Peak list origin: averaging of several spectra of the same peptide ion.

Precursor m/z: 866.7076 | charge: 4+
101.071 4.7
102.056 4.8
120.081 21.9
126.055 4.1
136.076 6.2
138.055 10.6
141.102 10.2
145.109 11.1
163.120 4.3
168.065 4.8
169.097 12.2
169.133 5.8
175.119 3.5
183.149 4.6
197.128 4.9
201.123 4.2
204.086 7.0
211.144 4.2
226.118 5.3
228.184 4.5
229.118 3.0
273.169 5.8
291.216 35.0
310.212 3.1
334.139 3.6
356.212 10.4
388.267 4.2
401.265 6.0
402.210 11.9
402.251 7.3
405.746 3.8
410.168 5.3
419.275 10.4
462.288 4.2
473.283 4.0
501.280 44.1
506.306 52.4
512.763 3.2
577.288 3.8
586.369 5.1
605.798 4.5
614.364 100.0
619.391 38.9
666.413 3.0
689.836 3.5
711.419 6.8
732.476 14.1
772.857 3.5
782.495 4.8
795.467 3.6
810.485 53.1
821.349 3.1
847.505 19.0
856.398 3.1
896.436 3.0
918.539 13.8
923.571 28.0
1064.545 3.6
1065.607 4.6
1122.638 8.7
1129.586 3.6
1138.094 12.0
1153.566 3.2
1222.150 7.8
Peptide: (+144.10)-QEVLPVLPAPQK(+144.10)ES(+79.97)AEQEGFADILSQK(+144.10) (near certain, 99%)
Modified residues: an iTRAQ 4-plex tag on the N-terminus, an iTRAQ 4-plex tag on K12, phosphorylation on S14 and an iTRAQ 4-plex tag on K27
Molecular formula: C143[13C]9H248N36[15N]3O50P
Theoretical neutral mass: 3462.8013 Da
Source protein: Endoplasmic reticulum mannosyl-oligosaccharide 1,2-alpha-mannosidase (Man1b1, A2AJ15)
Residues: 89-115
Species: Mus musculus
Order taken from the database: P8-E18
Labelled peaks: 291.216 = y1; 419.275 = y2; 506.306 = y3; 619.391 = y4; 732.476 = y5; 847.505 = y6; 918.539 = y7; 1065.607 = y8; 1122.638 = y9; 1064.545 = y26+++; 273.169 = b1; 402.210 = b2; 501.280 = b3; 614.364 = b4; 711.419 = b5; 810.485 = b6; 923.571 = b7; 401.265 = y2-H2O; 402.251 = y2-NH3; 1138.094 = y18-H3PO4++; 1222.150 = y20-H3PO4++; 473.283 = a3; 586.369 = a4; 782.495 = a6; 141.102 = int. PA-CO; 169.097 = int. PA; 169.133 = int. PV-CO; 183.149 = int. LP-CO; 197.128 = int. PV; 201.123 = int. LS; 211.144 = int. LP; 226.118 = int. PQ; 229.118 = int. EV; 310.212 = int. VLP; 334.139 = int. EGF; 666.413 = int. PAPQK(+144.10); 101.071 = immonium Q; 102.056 = immonium E; 120.081 = immonium F; 145.109 = whole tag

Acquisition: Organism(s): Mus musculus. Fragmentation: HCD.